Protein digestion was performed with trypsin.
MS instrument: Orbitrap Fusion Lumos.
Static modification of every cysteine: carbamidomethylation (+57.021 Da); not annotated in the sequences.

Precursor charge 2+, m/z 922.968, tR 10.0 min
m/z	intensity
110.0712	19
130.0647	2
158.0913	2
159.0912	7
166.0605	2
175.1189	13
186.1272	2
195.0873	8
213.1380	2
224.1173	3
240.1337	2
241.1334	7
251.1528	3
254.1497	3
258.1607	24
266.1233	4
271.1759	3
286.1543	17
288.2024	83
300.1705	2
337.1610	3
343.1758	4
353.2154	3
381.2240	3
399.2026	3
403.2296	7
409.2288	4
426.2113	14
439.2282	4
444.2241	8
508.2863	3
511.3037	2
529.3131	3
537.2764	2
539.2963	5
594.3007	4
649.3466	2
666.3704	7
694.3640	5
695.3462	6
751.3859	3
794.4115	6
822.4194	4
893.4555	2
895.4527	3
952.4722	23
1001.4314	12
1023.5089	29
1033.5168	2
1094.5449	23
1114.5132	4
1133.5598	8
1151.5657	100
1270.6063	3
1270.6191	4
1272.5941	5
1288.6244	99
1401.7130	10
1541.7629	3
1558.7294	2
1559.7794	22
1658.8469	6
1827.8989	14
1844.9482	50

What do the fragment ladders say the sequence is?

Neutral precursor mass: 1843.921 Da, from m/z 922.968 at charge 2+.

The y ions, taken from the C-terminus, build up from water plus a proton (19.018):
y1 175.1189: +156.1011 = R
y2 288.2024: +113.0835 = L/I
y3 403.2296: +115.0272 = D
y? 895.4527: +492.2231 = a stretch of undetermined residues
y? 952.4722: +57.0195 = G
y? 1023.5089: +71.0367 = A
y? 1094.5449: +71.0360 = A
y? 1151.5657: +57.0208 = G
y? 1288.6244: +137.0587 = H
y? 1401.7130: +113.0886 = L/I
y? 1559.7794: +158.0664 = possibly A + S, or G + T
y? 1658.8469: +99.0675 = V
From: last y ion; to: whole peptide (MH+); difference: 186.08 = W

Beginning at a proton (1.007), read the b ions from the N-terminus:
b2 286.1543: +285.1470 = possibly E + R, or V + W
b3 343.1758: +57.0215 = G
b4 444.2241: +101.0483 = T
b6 694.3640: +250.1399 = possibly H + L/I
b7 751.3859: +57.0219 = G
b8 822.4194: +71.0335 = A
b9 893.4555: +71.0361 = A

Result: WVGTLHGAAG{492.2231}DLR, incomplete where a mass is shown. Read L as L or I.

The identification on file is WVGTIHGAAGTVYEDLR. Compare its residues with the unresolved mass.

- TVYE: calculated 492.222, observed 492.2231
The whole peptide comes to 1843.922 Da, against 1843.921 measured.

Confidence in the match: very strong
Interpreted peaks:
110.0712 → imm. H
158.0913 → y1-NH3
159.0912 → imm. W
175.1189 → y1
195.0873 → internal-HG
258.1607 → a2
266.1233 → internal-HGA
271.1759 → y2-NH3
286.1543 → b2
288.2024 → y2
337.1610 → internal-HGAA
343.1758 → b3
403.2296 → y3
426.2113 → b4-H2O
444.2241 → b4
539.2963 → b5-H2O
666.3704 → a6
694.3640 → b6
751.3859 → b7
822.4194 → b8
893.4555 → b9
895.4527 → y7
952.4722 → y8
1023.5089 → y9
1033.5168 → b11-H2O
1094.5449 → y10
1133.5598 → y11-H2O
1151.5657 → y11
1270.6191 → y12-H2O
1288.6244 → y12
1401.7130 → y13
1541.7629 → y15-H2O
1559.7794 → y15
1658.8469 → y16